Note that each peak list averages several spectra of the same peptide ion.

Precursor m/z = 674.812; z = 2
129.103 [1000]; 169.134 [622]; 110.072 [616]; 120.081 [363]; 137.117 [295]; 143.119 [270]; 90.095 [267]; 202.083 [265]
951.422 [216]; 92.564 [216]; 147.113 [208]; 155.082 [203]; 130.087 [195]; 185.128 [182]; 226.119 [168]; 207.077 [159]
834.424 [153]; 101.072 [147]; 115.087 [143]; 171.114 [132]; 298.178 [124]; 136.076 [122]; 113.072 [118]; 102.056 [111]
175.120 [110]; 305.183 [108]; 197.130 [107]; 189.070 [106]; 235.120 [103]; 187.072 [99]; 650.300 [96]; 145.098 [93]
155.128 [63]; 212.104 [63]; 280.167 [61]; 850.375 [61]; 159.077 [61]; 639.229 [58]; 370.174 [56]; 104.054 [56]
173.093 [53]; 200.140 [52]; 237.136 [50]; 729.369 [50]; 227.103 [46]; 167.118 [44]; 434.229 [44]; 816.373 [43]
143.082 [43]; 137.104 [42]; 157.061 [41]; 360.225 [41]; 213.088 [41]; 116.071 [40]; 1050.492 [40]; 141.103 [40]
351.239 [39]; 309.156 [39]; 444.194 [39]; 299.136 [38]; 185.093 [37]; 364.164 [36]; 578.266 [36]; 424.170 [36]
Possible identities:
1. SNPVTGNTCDNVK (90%)
Mods: none; Calculated mass: 1347.6089 Da; Intensity explained: 24%; Cleavages seen: 7 of 12; Protein match: Outer membrane protein A (ompA, P0A910)
Labelled peaks:
129.103: y1-18
130.087: y1-17
147.113: y1
202.083: b2
299.136: b3
360.225: y3
578.266: y5
850.375: y8
951.422: y9
1050.492: y10

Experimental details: Origin (species): Escherichia coli. Ion dissociation was performed by HCD.